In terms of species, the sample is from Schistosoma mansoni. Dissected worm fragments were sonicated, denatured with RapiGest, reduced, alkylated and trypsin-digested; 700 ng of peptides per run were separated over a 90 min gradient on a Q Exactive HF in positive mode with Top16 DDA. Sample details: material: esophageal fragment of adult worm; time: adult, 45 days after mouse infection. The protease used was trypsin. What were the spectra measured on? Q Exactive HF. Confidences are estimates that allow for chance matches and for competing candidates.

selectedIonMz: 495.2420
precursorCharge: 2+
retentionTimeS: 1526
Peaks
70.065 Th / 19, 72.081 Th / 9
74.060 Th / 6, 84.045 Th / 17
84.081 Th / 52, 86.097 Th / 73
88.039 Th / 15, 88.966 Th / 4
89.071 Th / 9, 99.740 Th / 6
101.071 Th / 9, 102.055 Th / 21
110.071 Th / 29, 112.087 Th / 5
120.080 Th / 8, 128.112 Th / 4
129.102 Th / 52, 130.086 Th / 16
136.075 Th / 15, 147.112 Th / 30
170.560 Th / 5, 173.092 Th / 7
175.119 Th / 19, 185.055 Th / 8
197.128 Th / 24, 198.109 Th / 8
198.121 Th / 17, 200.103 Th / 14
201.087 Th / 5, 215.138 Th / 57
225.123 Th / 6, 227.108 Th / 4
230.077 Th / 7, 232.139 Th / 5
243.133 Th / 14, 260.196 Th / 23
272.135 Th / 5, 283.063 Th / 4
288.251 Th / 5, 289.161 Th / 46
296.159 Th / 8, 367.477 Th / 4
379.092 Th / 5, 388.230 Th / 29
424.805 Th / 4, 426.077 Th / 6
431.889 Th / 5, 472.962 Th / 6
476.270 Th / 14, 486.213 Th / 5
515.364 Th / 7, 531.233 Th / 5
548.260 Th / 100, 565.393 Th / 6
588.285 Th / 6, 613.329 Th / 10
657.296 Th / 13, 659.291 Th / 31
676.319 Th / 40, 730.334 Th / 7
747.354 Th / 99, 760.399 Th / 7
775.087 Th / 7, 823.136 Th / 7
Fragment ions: 175.119 is y1; 232.139 is y2; 289.161 is y3; 388.230 is y4; 548.260 is y5; 676.319 is y6; 747.354 is y7; 243.133 is b2; 272.135 is y3-NH3; 531.233 is y5-NH3; 659.291 is y6-NH3; 730.334 is y7-NH3; 225.123 is b2-H2O; 296.159 is b3-H2O; 102.055 is a1; 215.138 is a2; 200.103 is int AQ; 72.081 is imm V; 84.045 is imm E-H2O; 86.097 is imm L/I; 101.071 is imm Q; 112.087 is imm R-NH3
Assignment: ELAQC[Carbamidomethyl]VGGR (0.99)
PTMs: carbamidomethylation on C5
Precursor mass error: -6.6 ppm
Matched intensity: 56%
Bonds covered: 7 of 8
Measured neutral mass: 988.469 Da
Stretches of unproven order: E1-L2